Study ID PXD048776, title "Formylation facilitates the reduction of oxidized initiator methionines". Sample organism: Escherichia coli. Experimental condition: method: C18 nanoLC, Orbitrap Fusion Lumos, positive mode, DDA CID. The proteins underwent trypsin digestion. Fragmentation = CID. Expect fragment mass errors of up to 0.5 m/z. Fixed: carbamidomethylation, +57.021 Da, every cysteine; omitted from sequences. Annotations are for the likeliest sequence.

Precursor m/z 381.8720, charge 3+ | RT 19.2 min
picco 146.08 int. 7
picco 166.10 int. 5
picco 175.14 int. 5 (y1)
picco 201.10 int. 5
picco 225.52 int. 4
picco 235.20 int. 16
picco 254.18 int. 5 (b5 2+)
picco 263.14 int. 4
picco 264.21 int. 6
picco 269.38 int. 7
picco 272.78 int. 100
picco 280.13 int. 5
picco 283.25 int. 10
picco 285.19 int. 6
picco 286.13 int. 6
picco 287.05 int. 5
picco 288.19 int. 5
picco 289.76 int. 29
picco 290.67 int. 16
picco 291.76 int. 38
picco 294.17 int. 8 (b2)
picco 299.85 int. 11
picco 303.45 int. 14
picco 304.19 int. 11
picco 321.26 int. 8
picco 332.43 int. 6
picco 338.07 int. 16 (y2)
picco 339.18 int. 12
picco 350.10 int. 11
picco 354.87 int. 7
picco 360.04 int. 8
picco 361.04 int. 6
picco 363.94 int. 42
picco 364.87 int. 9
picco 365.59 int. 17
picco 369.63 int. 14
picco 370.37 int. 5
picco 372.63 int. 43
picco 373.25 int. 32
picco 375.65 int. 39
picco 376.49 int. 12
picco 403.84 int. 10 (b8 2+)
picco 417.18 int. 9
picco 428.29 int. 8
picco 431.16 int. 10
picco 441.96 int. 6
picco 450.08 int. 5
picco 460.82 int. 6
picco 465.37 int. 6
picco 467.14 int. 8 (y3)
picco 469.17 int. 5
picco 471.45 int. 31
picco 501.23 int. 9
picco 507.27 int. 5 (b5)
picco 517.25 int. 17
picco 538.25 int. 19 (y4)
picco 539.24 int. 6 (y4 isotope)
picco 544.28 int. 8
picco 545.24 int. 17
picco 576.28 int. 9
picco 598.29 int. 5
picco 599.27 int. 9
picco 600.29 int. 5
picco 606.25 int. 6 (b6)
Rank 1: RHVGGVAEYR
Confidence: very high, 99%
Mods: none
Explained intensity: 11%
Bond coverage: 6 of 9
Species: Escherichia coli
Residues whose order the peaks leave open: R1-H2, V3-G5